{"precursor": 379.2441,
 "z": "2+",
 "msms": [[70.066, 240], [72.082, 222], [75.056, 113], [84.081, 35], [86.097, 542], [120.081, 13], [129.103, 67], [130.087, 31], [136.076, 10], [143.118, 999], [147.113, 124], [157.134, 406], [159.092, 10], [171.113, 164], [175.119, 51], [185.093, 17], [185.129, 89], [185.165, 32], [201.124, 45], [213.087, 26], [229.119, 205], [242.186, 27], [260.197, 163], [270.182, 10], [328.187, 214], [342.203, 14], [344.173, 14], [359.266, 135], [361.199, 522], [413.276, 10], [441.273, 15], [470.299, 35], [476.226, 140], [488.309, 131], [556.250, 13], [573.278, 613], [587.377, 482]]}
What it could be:
  GIVEVLK, tentative
  GLVEVIK, tentative
The sequence fits with Ile and with Leu.
Identified fragments under the best match:
72.082 immonium V
84.081 immonium K-NH3
86.097 immonium L/I
129.103 y1-H2O
130.087 y1-NH3
143.118 a2
147.113 y1
171.113 b2
201.124 int VE-CO
229.119 int VE
242.186 a3
260.197 y2
270.182 b3
328.187 int VEV
342.203 int IVE
359.266 y3
441.273 int IVEV
470.299 y4-H2O
488.309 y4
587.377 y5

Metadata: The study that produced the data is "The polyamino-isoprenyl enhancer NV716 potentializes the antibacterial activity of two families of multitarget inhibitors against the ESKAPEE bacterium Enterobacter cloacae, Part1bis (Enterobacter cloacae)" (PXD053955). Source species: Enterobacter cloacae. The sample: strain: ATCC 23355; material: cell lysate; extract: streptavidin enrichment of click-labelled proteins. Digestion: trypsin. Spectrometer: Q Exactive Plus. Multiply charged fragments may be listed at their singly charged m/z, since the data were charge-deconvoluted.